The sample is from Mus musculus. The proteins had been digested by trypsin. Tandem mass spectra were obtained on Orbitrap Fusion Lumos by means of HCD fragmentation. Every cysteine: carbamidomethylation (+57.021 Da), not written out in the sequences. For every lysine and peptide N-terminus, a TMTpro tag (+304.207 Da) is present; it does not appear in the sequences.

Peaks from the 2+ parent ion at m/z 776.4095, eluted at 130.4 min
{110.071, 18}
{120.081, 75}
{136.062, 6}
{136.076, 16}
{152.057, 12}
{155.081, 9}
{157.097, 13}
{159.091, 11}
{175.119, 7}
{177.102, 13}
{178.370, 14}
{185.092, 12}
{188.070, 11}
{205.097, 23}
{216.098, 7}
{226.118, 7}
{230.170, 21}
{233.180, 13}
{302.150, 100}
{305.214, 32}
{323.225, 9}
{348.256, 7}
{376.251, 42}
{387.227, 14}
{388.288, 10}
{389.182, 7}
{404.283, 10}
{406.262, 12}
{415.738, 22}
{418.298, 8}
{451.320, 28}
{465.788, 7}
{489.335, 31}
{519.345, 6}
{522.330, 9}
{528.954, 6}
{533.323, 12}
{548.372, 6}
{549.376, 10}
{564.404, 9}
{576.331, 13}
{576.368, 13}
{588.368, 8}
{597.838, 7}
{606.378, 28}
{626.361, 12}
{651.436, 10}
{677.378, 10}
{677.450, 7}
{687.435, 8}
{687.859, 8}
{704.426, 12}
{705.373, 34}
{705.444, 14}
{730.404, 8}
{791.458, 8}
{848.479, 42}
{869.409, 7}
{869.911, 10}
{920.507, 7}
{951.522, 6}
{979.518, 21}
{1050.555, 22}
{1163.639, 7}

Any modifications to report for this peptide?
No, there is none to report.

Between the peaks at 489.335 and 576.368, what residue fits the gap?
The gap amounts to 87.033; the matching residue is serine (S) at residue mass 87.032.

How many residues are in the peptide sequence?
The peptide is 12 residues long.

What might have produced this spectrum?
AISQSGMALSPW [almost certain, 99%]

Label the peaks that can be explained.
159.091: imm W; 205.097: y1; 302.150: y2; 305.214: cleaved tag; 348.256: a1; 376.251: b1; 389.182: y3; 489.335: b2; 548.372: a3; 576.368: b3; 704.426: b4; 791.458: b5; 848.479: b6; 951.522: a7; 979.518: b7; 1050.555: b8; 1163.639: b9